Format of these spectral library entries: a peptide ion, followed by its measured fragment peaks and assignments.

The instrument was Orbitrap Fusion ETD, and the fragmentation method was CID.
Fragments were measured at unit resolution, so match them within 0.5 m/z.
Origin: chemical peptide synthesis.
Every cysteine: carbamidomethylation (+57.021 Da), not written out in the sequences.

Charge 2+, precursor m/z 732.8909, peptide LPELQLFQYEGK
340.16 ... 1722 b3 | 453.16 ... 964 b4 | 468.24 ... 754 | 496.29 ... 2301 y4 | 553.34 ... 688 a5 | 581.34 ... 1871 b5 | 601.39 ... 637 | 602.36 ... 662 | 624.32 ... 1997 y5 | 626.39 ... 668 |
627.67 ... 643 | 643.29 ... 726 | 644.36 ... 773 | 647.39 ... 688 | 659.37 ... 896 | 666.26 ... 753 | 668.11 ... 862 | 669.05 ... 696 | 675.44 ... 677 | 676.39 ... 10000 y11^2 or b6-H2O |
677.11 ... 1750 | 678.13 ... 794 | 680.35 ... 657 | 687.31 ... 782 | 688.37 ... 696 | 694.40 ... 1954 b6 | 695.42 ... 1016 b6 isotope | 696.28 ... 837 | 697.25 ... 1022 | 699.42 ... 698 |
700.72 ... 795 | 704.22 ... 1277 | 705.19 ... 1299 | 710.46 ... 2219 | 711.52 ... 1045 | 713.64 ... 903 | 714.51 ... 3010 | 715.35 ... 2286 | 716.32 ... 990 | 720.80 ... 1306 |
721.53 ... 688 | 723.64 ... 3889 parent-H2O^2 | 724.45 ... 2317 | 771.37 ... 5098 y6 | 772.38 ... 664 y6 isotope | 800.68 ... 930 | 841.44 ... 1249 b7 | 884.49 ... 4929 y7 | 885.50 ... 853 y7 isotope | 927.94 ... 1234 |
959.77 ... 823 | 960.71 ... 2766 | 969.61 ... 1042 b8 | 977.37 ... 721 | 985.78 ... 831 | 995.59 ... 1056 | 1012.48 ... 4043 y8 | 1013.48 ... 815 y8 isotope | 1125.54 ... 3469 y9 | 1126.56 ... 823 y9 isotope |
1132.63 ... 834 b9 | 1254.59 ... 2021 y10 | 1255.53 ... 699 y10 isotope | 1261.63 ... 1763 b10
Est. probability: 99%

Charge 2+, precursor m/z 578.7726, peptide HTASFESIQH
239.08 ... 398 b2 | 248.15 ... 121 | 249.17 ... 150 | 284.18 ... 135 | 397.26 ... 148 | 465.34 ... 112 | 484.28 ... 226 y4 | 486.32 ... 149 | 493.25 ... 126 | 506.99 ... 129 |
514.32 ... 200 | 515.32 ... 163 | 516.49 ... 116 | 525.41 ... 172 | 526.19 ... 171 | 527.32 ... 113 | 532.13 ... 129 | 533.31 ... 126 | 535.30 ... 113 | 538.29 ... 166 |
539.23 ... 171 | 542.35 ... 281 | 543.27 ... 152 | 544.24 ... 130 | 546.49 ... 235 | 547.42 ... 288 | 550.35 ... 203 | 551.42 ... 181 | 552.41 ... 150 | 555.49 ... 136 |
556.48 ... 277 | 557.39 ... 207 | 558.31 ... 235 | 559.34 ... 119 | 560.44 ... 1179 | 561.24 ... 779 | 562.07 ... 296 | 562.98 ... 134 | 564.14 ... 137 | 565.07 ... 119 |
566.38 ... 282 | 567.13 ... 303 | 569.24 ... 930 | 569.89 ... 10000 parent-H2O^2 | 571.25 ... 189 | 572.51 ... 343 | 613.30 ... 117 | 673.35 ... 213 b6 | 742.36 ... 143 | 745.48 ... 127 |
746.41 ... 244 | 760.33 ... 241 | 767.31 ... 189 | 781.53 ... 141 | 847.42 ... 265 y7 | 855.40 ... 298 b8-H2O | 873.35 ... 199 | 918.46 ... 1060 y8 | 919.49 ... 263 y8 isotope | 983.43 ... 510 b9-H2O |
984.51 ... 181 | 1001.50 ... 958 b9 | 1002.46 ... 249 | 1019.49 ... 397 y9
Est. probability: 99%